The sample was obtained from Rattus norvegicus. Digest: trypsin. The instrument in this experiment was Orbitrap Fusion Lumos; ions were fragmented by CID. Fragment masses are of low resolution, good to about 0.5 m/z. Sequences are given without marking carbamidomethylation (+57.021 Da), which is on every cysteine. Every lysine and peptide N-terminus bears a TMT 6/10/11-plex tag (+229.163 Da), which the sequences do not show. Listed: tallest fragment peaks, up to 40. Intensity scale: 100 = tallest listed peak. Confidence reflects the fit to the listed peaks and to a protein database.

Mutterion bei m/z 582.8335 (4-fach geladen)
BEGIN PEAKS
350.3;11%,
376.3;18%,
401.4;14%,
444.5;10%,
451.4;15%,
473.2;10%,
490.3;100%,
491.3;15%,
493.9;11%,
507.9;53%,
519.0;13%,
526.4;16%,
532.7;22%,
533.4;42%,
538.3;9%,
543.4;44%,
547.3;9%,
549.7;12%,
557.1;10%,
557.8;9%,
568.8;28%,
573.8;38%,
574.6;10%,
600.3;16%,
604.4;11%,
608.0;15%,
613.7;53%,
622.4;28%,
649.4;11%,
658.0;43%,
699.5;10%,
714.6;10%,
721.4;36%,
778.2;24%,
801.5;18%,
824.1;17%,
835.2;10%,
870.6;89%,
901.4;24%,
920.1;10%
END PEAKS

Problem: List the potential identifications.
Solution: GLAEVSDIAEQVLNAVNK (confidence 0.99)

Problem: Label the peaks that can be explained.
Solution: 376.3 = y1 | 444.5 = y6++ | 473.2 = y2-NH3 | 490.3 = y2 | 491.3 = y2 iso1 | 493.9 = y7++ | 507.9 = b8++ | 543.4 = b9++ | 557.8 = y8++ | 600.3 = b4 | 608.0 = b10++ | 622.4 = y9++ | 658.0 = y10++ | 699.5 = b5 | 714.6 = y11++ | 721.4 = b12++ | 778.2 = b13++ | 835.2 = b14++ | 870.6 = b15++ | 901.4 = b7 | 920.1 = b16++

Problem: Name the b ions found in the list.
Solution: b4, b5, b7, b8, b9, b10, b12, b13, b14, b15 and b16.

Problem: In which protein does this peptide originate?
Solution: Retinoid-inducible serine carboxypeptidase (Scpep1, Q920A6), residues 226 to 243.